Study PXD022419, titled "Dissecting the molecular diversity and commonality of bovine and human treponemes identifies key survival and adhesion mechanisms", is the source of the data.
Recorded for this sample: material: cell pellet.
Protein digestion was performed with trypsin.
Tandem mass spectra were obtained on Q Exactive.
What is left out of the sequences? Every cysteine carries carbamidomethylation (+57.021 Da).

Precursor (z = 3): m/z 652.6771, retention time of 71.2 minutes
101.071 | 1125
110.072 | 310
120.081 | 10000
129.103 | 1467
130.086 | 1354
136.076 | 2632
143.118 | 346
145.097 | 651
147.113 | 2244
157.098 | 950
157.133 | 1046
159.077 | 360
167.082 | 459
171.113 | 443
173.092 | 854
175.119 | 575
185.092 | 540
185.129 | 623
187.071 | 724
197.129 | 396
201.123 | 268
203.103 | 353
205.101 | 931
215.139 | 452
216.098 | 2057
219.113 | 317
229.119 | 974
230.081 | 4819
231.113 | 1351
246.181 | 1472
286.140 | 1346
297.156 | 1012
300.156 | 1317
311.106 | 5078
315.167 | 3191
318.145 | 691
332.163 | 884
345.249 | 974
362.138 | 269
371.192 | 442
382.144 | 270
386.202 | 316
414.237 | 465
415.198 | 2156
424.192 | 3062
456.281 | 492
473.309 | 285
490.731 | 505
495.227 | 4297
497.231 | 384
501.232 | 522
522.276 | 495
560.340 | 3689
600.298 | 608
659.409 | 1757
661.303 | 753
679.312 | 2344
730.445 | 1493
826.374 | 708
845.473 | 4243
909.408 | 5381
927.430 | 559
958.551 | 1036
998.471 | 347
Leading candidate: YM(ox)IAPSFTALDAVSQVVK
Probability: 99%
Modifications: oxidation on M2; Formula: C89H142N20O27S; Calculated mass: 1955.0074 Da; Precursor mass error: +1.1 ppm; Matched intensity: 77%; Bonds covered: 15 of 17; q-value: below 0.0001; Neutral mass: 1955.009 Da; Order taken from the database: Y1-M2, P5-S6
Peak annotations: imm. Q = 101.07, imm. F = 120.08, y1-H2O = 129.10, y1-NH3 = 130.09, imm. Y = 136.08, internal-AV-CO = 143.12, internal-TA-CO = 145.10, y1 = 147.11, internal-PS-CO = 157.10, internal-IA-CO = 157.13, internal-DA-CO = 159.08, internal-PS-H2O = 167.08, internal-AV = 171.11, internal-TA = 173.09, internal-PS = 185.09, internal-IA = 185.13, internal-DA = 187.07, internal-LD-CO = 201.12, internal-SQ = 216.10, internal-LD = 229.12, y2 = 246.18, internal-DAV = 286.14, internal-VSQ-H2O = 297.16, internal-ALD = 300.16, b2 = 311.11, internal-VSQ = 315.17, internal-M(ox)IA = 332.16, y3 = 345.25, internal-ALDA = 371.19, internal-AVSQ = 386.20, y8-H2O++ = 414.24, b3 = 424.19, y4-NH3 = 456.28, y4 = 473.31, b4 = 495.23, y5 = 560.34, y6 = 659.41, b6-H2O = 661.30, b6 = 679.31, y7 = 730.45, b7 = 826.37, y8 = 845.47, b8 = 927.43, y9 = 958.55, b9 = 998.47